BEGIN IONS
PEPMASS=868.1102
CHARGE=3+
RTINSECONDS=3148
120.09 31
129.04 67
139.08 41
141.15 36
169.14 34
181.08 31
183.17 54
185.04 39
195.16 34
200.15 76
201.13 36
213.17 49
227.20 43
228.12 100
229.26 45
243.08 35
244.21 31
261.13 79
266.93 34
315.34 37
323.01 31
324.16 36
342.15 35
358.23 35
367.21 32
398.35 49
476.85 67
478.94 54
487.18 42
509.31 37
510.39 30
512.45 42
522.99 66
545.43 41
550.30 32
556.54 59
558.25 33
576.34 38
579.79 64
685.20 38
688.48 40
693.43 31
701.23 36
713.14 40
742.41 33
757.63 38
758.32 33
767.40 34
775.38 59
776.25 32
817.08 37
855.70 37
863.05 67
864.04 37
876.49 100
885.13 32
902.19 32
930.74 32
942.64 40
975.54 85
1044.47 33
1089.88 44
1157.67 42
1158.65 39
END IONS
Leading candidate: NISKDDNQELLDELVTSLSQVKN
Assignment confidence: near certain, 99%
Alternatives: none in contention
PTMs: none | Molecular formula: C109H184N30O43 | Intensity explained: 25% | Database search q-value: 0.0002 | Protein match: ATP synthase subunit b (atpF, P57120) | Location: 139-161 | Precursor neutral mass: 2601.309 Da | Residues whose order the peaks leave open: N1-I2, S3-D5, D6-E9, L10-D12, E13-L14, L18-V21, K22-N23
Peak identities: 261.13 = y2, 688.48 = y6, 775.38 = y7, 876.49 = y8, 975.54 = y9, 228.12 = b2, 558.25 = b5, 1044.47 = b9, 693.43 = b12²⁺, 243.08 = y2-H2O, 200.15 = a2, 776.25 = y7 isotope

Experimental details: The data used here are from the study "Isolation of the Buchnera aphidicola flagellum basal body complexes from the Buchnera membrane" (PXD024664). The sample material stems from Buchnera aphidicola str. APS (Acyrthosiphon pisum). Sample conditions: strain: APS (symbiont of Acyrthosiphon pisum); material: Buchnera cells isolated from pea aphids; host: Acyrthosiphon pisum line LSR1, 4th instar. Peptides were generated by digestion with trypsin. The spectra were recorded on Orbitrap Fusion. Fragment m/z values are accurate only to about 0.5.